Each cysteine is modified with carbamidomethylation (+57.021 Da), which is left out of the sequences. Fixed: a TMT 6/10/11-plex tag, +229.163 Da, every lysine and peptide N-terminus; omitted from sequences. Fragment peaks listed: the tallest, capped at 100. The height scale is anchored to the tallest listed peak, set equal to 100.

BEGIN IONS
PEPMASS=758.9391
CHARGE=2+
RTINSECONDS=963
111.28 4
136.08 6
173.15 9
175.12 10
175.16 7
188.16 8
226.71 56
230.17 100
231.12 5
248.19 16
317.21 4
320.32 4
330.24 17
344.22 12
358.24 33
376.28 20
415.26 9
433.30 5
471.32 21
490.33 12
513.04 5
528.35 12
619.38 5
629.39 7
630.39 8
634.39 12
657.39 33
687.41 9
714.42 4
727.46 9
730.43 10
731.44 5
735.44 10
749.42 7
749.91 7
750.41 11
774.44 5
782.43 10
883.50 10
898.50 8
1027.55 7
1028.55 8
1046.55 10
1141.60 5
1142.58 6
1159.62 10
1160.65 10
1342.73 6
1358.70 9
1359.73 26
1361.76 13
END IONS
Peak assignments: 230.17 (intact tag); 358.24 (b1); 471.32 (b2); 376.28 (y1); 330.24 (a1); 634.39 (b3); 490.33 (y2); 750.41 (parent-NH3++); 735.44 (b4); 883.50 (y5); 1046.55 (y6); 1159.62 (y7); 782.43 (y4); 1028.55 (y6-H2O); 898.50 (b5); 1027.55 (b6); 749.91 (parent-H2O++); 1142.58 (y7-NH3); 136.08 (Y immonium); 1141.60 (b7); 619.38 (y3)
Ranking:
- QLYTYENK 99%
Formula: C64[13C]8H111N13[15N]2O20
Calculated mass: 1515.8339 Da
Mass error: +19.6 ppm
Cleavages seen: 7 of 7
Order not shown by the fragments: none

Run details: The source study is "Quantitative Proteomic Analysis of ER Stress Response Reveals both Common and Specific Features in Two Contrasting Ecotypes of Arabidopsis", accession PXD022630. Sample source (organism): Arabidopsis thaliana. Recorded for this sample: material: whole seedlings. Proteins were subjected to digestion with trypsin. Instrument = Q Exactive; fragmentation = HCD.